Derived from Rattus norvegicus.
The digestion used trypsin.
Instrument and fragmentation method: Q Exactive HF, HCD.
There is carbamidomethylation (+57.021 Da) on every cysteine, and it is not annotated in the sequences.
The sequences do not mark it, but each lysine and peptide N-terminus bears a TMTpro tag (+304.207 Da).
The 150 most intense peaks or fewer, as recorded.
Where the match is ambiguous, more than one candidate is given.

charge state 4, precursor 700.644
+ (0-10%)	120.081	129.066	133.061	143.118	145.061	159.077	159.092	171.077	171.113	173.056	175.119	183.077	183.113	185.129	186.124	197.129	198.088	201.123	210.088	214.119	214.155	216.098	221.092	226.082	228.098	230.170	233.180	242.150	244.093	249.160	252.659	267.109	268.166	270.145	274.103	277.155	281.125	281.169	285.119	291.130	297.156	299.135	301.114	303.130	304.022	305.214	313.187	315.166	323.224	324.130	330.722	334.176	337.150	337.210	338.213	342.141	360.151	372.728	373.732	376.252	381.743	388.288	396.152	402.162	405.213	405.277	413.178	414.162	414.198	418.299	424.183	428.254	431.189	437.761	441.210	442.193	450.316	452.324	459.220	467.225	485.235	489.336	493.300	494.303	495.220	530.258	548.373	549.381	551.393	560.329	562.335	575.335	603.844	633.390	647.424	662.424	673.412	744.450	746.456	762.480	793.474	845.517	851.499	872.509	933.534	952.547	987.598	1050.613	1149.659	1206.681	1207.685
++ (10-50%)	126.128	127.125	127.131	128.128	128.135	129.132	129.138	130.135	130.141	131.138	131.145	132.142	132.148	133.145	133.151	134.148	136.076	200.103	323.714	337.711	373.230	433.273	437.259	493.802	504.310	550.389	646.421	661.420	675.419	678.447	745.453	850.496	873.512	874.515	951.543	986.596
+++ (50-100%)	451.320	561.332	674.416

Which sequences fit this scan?
QAGIAQLYGIAGSTNVTGDQVK - secure

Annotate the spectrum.
| m/z | ion |
|---|---|
| 126.128 | reporter |
| 127.125 | reporter |
| 127.131 | reporter |
| 128.128 | reporter |
| 128.135 | reporter |
| 129.066 | internal AG |
| 129.132 | reporter |
| 129.138 | reporter |
| 130.135 | reporter |
| 130.141 | reporter |
| 131.138 | reporter |
| 131.145 | reporter |
| 132.142 | reporter |
| 132.148 | reporter |
| 133.145 | reporter |
| 133.151 | reporter |
| 134.148 | reporter |
| 136.076 | immonium Y |
| 143.118 | internal GI-CO |
| 145.061 | internal GS |
| 159.077 | internal TG |
| 171.113 | internal GI |
| 173.056 | internal GD |
| 183.113 | internal VT-H2O |
| 185.129 | internal IA |
| 186.124 | internal NV-CO |
| 198.088 | internal TN-H2O |
| 200.103 | internal AQ |
| 201.123 | internal VT |
| 214.119 | internal NV |
| 214.155 | internal QL-CO |
| 216.098 | internal TN |
| 221.092 | internal YG |
| 242.150 | internal QL |
| 244.093 | internal DQ |
| 249.160 | internal LY-CO |
| 274.103 | internal TGD |
| 277.155 | internal LY |
| 285.119 | internal STN-H2O |
| 297.156 | internal TNV-H2O |
| 301.114 | internal GDQ |
| 303.130 | internal STN |
| 305.214 | intact tag |
| 313.187 | internal IAQ |
| 315.166 | internal TNV |
| 334.176 | internal LYG |
| 360.151 | internal GSTN |
| 402.162 | internal TGDQ |
| 405.213 | internal QLY |
| 405.277 | a1 |
| 433.273 | b1 |
| 451.320 | y1 |
| 452.324 | y1 isotope |
| 504.310 | b2 |
| 550.389 | y2 |
| 551.393 | y2 isotope |
| 561.332 | b3 |
| 562.335 | b3 isotope |
| 646.421 | a4 |
| 647.424 | a4 isotope |
| 661.420 | y3-NH3 |
| 662.424 | y3-NH3 isotope |
| 674.416 | b4 |
| 675.419 | b4 isotope |
| 678.447 | y3 |
| 745.453 | b5 |
| 746.456 | b5 isotope |
| 793.474 | y4 |
| 845.517 | a6 |
| 850.496 | y5 |
| 851.499 | y5 isotope |
| 873.512 | b6 |
| 874.515 | b6 isotope |
| 933.534 | y6-H2O |
| 951.543 | y6 |
| 952.547 | y6 isotope |
| 986.596 | b7 |
| 987.598 | b7 isotope |
| 1050.613 | y7 |
| 1149.659 | b8 |
| 1206.681 | b9 |
| 1207.685 | b9 isotope |

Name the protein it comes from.
Fructose-1,6-bisphosphatase 1 (Fbp1, P19112), residues 51 to 72.

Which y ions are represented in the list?
y1, y2, y3, y4, y5, y6 and y7.